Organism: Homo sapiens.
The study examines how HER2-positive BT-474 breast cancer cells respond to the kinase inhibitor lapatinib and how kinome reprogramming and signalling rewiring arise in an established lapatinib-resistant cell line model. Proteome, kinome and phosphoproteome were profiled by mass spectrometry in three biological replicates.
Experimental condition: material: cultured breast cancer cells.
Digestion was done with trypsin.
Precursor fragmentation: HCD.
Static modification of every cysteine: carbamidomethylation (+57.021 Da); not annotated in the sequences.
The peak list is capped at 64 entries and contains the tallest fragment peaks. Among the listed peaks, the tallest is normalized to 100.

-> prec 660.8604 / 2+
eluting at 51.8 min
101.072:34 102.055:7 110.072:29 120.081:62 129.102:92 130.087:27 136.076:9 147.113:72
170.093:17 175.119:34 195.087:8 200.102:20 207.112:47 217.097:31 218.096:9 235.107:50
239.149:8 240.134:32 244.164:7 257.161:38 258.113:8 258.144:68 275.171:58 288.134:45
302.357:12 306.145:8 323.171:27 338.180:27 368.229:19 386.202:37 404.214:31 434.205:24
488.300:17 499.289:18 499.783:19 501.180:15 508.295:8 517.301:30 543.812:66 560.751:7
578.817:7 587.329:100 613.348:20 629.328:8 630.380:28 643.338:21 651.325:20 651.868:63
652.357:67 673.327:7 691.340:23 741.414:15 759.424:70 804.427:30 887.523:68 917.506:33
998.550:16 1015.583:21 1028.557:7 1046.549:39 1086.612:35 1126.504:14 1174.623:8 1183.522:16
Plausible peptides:
- FSAQKELLEQK (prob. 99%)
Modifications: none; Chemical formula: C59H97N15O19; Theoretical neutral mass: 1319.7085 Da; Error: -1.7 ppm; Matched intensity: 81%; Measured neutral mass: 1319.706 Da
Ions assigned:
  101.07 immonium Q
  102.06 immonium E
  120.08 immonium F
  129.10 y1-18
  130.09 y1-17
  147.11 y1
  200.10 AQ internal
  207.11 a2
  217.10 b2-18
  235.11 b2
  257.16 y2-18
  258.14 y2-17
  275.17 y2
  288.13 b3-18
  306.15 b3
  386.20 y3-18
  404.21 y3
  434.21 b4
  499.29 y4-18
  499.78 y8-17^2
  508.30 y8^2
  517.30 y4
  543.81 y9^2
  578.82 y10-17^2
  587.33 y10^2
  613.35 y5-17
  630.38 y5
  651.87 prec-18^2
  652.36 prec-17^2
  673.33 b6-18
  691.34 b6
  741.41 y6-18
  759.42 y6
  804.43 b7
  887.52 y7
  917.51 b8
  998.55 y8-17
  1015.58 y8
  1028.56 b9-18
  1046.55 b9
  1086.61 y9
  1174.62 b10